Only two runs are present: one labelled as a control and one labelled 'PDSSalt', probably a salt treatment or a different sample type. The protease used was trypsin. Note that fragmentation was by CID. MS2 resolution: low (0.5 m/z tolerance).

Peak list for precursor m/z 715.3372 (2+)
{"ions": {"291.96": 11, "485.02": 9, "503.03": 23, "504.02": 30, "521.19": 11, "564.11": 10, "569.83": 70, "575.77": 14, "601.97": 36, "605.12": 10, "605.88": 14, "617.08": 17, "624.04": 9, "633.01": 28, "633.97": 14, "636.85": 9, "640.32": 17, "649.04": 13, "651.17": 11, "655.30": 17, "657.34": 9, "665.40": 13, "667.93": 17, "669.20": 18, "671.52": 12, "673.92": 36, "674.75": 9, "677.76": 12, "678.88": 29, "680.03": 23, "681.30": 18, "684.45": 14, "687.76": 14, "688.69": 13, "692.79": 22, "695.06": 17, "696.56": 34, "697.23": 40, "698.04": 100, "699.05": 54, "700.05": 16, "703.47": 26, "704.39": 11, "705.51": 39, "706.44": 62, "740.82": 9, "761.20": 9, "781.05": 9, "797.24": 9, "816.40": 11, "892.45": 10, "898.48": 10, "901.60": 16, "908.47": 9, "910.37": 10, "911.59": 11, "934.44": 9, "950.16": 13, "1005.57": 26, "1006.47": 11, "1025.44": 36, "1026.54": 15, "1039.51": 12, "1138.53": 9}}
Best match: AGYIDLQFMDEK
Certainty: secure
Lower-ranked matches: none found
PTMs: none | Chemical formula: C64H96N14O21S | Monoisotopic mass: 1428.6595 Da | Mass error: +0.2 ppm | Share of listed intensity explained: 22% | Observed mass: 1428.660 Da | Stretches of unproven order: A1-Y3, D10-K12
Ions assigned:
569.83 → y9++
706.44 → parent-H2O++
1025.44 → y8+
669.20 → y5+
1026.54 → y8+ isotope
1039.51 → b9+
291.96 → b3+
651.17 → y5-H2O+ or y10++
910.37 → y7+
797.24 → y6+
908.47 → b8+
1138.53 → y9+
761.20 → b7+